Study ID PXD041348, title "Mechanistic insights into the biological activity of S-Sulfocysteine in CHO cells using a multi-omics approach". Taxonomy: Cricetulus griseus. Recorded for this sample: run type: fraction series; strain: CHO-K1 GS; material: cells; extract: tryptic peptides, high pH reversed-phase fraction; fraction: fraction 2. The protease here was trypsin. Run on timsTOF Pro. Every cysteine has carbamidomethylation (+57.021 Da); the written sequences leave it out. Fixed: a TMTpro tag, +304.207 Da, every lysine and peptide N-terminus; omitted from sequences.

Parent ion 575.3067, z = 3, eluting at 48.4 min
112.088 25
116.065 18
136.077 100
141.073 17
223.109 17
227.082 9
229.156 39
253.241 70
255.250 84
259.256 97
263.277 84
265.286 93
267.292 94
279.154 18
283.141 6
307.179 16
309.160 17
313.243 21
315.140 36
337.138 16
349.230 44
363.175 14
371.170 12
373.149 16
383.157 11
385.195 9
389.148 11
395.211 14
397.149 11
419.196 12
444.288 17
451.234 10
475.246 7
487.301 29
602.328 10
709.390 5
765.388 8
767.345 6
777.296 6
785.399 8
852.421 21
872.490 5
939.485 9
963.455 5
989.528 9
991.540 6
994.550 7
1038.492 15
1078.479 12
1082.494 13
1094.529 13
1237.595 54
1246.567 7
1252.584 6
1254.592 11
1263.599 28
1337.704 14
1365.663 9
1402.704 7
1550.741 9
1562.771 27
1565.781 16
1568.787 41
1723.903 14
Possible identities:
#1 RPQGESYDQAIR: 0.99
Modifications: only the fixed ones
Theoretical neutral mass: 1722.8974 Da
Precursor error: +0.5 ppm
Intensity explained: 22%
Backbone bonds with an ion: 7 of 11
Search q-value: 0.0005
Order not shown by the fragments: P2-Q3, G4-E5, A10-R12
Fragment assignments:
112.088 imm. R-NH3
136.077 imm. Y
487.301 y4
602.328 y5
765.388 y6
852.421 y7
872.490 b5
963.455 y8-H2O
1038.492 y9
1237.595 b8
1246.567 y11-NH3
1263.599 y11
1365.663 b9
1723.903 p